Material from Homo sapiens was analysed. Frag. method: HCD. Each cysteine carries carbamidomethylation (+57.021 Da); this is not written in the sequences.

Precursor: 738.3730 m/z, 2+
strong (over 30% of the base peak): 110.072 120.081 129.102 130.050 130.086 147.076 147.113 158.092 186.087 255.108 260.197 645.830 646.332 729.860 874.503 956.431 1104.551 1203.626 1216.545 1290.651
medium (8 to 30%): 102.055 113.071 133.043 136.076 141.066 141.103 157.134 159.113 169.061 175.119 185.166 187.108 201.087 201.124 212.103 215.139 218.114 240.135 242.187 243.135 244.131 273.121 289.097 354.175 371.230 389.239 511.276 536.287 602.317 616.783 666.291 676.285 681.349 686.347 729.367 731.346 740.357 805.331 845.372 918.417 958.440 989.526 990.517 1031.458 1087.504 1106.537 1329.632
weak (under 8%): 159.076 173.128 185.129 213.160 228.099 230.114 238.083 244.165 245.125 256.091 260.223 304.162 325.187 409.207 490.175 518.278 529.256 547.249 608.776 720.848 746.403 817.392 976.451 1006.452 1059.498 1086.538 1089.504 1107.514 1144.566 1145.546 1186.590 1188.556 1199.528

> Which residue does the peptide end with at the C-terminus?
K, lysine.

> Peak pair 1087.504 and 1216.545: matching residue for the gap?
The spacing of 129.041 matches glutamate (E), whose residue mass is 129.043.

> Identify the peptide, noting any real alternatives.
NASVDDSRLEELK
Assignment confidence: 99%

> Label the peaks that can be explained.
102.055 [E immonium]; 129.102 [y1-H2O]; 130.086 [y1-NH3]; 141.066 [internal AS-H2O]; 147.113 [y1]; 158.092 [a2]; 159.076 [internal AS]; 159.113 [internal SV-CO]; 169.061 [b2-NH3]; 186.087 [b2]; 187.108 [internal SV]; 215.139 [internal LE-CO]; 242.187 [y2-H2O]; 243.135 [internal LE]; 245.125 [a3]; 255.108 [b3-H2O]; 256.091 [b3-NH3]; 260.197 [y2]; 273.121 [b3]; 354.175 [b4-H2O]; 371.230 [y3-H2O]; 389.239 [y3]; 518.278 [y4]; 602.317 [y10++]; 608.776 [b11++]; 645.830 [y11++]; 646.332 [y11++ iso1]; 681.349 [y12++]; 729.367 [prec-H2O++]; 729.860 [prec-NH3++]; 845.372 [b8]; 874.503 [y7]; 989.526 [y8]; 1086.538 [y9-H2O]; 1087.504 [b10]; 1104.551 [y9]; 1186.590 [y10-NH3]; 1188.556 [a11]; 1199.528 [b11-NH3]; 1203.626 [y10]; 1216.545 [b11]; 1290.651 [y11]; 1329.632 [b12]

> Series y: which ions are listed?
y1, y2, y3, y4, y7, y8, y9, y10, y11 and y12.

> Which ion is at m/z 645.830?
What appears at m/z 645.830 is y11++, namely the last 11 residues (SVDDSRLEELK), charge 2+.

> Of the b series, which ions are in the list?
b2, b3, b8, b10, b11 and b12.